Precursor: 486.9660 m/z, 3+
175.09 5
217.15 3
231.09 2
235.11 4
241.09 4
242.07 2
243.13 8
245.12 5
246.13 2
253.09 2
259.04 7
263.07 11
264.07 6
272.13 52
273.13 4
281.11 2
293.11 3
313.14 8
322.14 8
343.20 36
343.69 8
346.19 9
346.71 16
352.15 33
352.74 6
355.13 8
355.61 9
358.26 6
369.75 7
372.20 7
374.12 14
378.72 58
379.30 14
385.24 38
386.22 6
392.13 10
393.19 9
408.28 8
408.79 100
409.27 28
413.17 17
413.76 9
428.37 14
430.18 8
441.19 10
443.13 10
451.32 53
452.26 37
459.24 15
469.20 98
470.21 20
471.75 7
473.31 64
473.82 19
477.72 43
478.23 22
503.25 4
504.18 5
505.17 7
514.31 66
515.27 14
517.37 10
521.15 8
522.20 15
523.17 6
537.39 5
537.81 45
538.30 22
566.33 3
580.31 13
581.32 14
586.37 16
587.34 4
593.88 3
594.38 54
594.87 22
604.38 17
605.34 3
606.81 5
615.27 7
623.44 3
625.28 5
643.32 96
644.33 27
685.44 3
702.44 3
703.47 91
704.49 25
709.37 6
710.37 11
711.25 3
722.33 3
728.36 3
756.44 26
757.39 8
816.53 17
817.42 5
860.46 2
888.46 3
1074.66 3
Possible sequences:
1) [TMTpro]-LVSVLEELPR: 0.99
Mods: a TMTpro tag on the N-terminus
Monoisotopic mass: 1457.8778 Da
Mass error: -1.1 ppm
Share of listed intensity explained: 51%
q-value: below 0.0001
Protein match: RelA/SpoT domain protein (KY5_6240, A0A291QI73)
Organism: Streptomyces formicae
Residues the ladder does not order: L1-V2
Marked peaks: y1 = 175.09, y2 = 272.13, y5 2+ = 322.14, y6 2+ = 378.72, y3 = 385.24, y3 M+1 = 386.22, b5 2+ = 408.79, y7 2+ = 428.37, y8 2+ = 471.75, b6 2+ = 473.31, y4 = 514.31, y4 M+1 = 515.27, b2 = 517.37, b7 2+ = 537.81, b3-H2O = 586.37, b3-H2O M+1 = 587.34, b8 2+ = 594.38, b3 = 604.38, b3 M+1 = 605.34, y5-H2O = 625.28, y5 = 643.32, y5 M+1 = 644.33, b4-H2O = 685.44, b4 = 703.47, b4 M+1 = 704.49, y6 = 756.44, y6 M+1 = 757.39, b5 = 816.53, b5 M+1 = 817.42, b7 = 1074.66

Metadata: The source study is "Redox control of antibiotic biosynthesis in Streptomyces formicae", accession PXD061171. This one is from Streptomyces formicae. Sample details: material: whole-cell biomass; medium: SFM agar; time: 5 days growth. Protease: trypsin. Instrument: Orbitrap Eclipse (fragmentation by CID). Expect fragment mass errors of up to 0.5 m/z.